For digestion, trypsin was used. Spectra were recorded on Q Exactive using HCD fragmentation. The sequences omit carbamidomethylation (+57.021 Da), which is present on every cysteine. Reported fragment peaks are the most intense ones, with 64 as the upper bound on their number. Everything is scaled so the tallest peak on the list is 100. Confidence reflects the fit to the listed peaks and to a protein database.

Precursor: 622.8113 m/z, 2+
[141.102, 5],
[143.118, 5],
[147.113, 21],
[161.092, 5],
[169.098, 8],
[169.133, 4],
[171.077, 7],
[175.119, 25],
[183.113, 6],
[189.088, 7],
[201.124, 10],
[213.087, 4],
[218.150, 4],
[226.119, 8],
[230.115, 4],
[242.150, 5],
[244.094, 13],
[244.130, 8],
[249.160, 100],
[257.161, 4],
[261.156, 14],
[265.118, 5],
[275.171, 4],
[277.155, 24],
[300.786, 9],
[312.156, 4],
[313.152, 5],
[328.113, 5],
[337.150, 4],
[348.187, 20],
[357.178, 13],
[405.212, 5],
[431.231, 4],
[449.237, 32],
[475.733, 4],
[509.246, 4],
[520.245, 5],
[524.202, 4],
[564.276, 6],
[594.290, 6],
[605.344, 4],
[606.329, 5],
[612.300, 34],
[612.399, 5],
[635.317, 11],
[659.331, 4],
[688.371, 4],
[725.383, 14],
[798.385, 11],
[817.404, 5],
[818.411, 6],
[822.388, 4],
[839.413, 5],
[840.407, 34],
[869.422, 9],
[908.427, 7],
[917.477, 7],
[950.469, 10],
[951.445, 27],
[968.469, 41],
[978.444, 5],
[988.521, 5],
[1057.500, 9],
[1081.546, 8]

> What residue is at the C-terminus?
Residue: lysine (K).

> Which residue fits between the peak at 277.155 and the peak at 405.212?
The gap is 128.057, which matches glutamine (Q), residue mass 128.059.

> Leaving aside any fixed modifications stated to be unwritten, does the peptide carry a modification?
No, nothing to report.

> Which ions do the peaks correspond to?
147.11 [y1]; 261.16 [y2]; 348.19 [y3]; 449.24 [y4]; 612.30 [y5]; 725.38 [y6]; 840.41 [y7]; 968.47 [y8]; 1081.55 [y9]; 277.16 [b2]; 405.21 [b3]; 520.25 [b4]; 244.13 [y2-NH3]; 431.23 [y4-H2O]; 594.29 [y5-H2O]; 950.47 [y8-H2O]; 951.45 [y8-NH3]; 475.73 [y8-H2O++]; 249.16 [a2]; 161.09 [internal TS-CO]; 171.08 [internal TS-H2O]; 189.09 [internal TS]; 242.15 [internal LQ]; 244.09 [internal QD]; 265.12 [internal YT]; 357.18 [internal LQD]

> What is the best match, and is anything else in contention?
YLQDIYTSNK [99%]